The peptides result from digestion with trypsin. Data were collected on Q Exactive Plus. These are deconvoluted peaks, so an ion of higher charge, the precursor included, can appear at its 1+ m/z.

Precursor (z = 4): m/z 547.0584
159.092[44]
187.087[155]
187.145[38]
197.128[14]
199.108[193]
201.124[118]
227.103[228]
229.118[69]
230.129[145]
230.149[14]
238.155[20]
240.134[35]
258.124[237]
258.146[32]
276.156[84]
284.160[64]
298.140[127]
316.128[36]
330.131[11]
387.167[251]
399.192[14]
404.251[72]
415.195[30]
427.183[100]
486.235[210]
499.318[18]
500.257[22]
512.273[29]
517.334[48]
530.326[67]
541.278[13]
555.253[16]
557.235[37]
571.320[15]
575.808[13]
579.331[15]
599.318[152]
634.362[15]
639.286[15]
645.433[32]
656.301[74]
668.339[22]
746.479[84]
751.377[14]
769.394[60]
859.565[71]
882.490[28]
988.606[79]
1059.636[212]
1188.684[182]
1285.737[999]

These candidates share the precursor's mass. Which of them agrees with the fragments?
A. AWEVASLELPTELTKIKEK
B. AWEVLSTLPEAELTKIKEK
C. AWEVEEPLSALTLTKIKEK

Option B: AWEVLSTLPEAELTKIKEK. Matched fragment ions of the b and y series: 10 for A, 15 for B and 9 for C.

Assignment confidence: very high
Annotation: 276.156 is y2 | 404.251 is y3 | 517.334 is y4 | 645.433 is y5 | 746.479 is y6 | 859.565 is y7 | 988.606 is y8 | 1059.636 is y9 | 530.326 is y9++ | 1188.684 is y10 | 1285.737 is y11 | 258.124 is b2 | 387.167 is b3 | 486.235 is b4 | 599.318 is b5 | 258.146 is y2-H2O | 634.362 is y11-H2O++ | 668.339 is b6-H2O | 769.394 is b7-H2O | 882.490 is b16-H2O++ | 230.129 is a2 | 199.108 is PE-CO internal | 201.124 is LS internal | 227.103 is PE internal | 229.118 is EV internal | 230.149 is TK internal | 298.140 is PEA internal | 316.128 is WE internal | 330.131 is EAE internal | 415.195 is WEV internal | 427.183 is PEAE internal | 159.092 is imm. W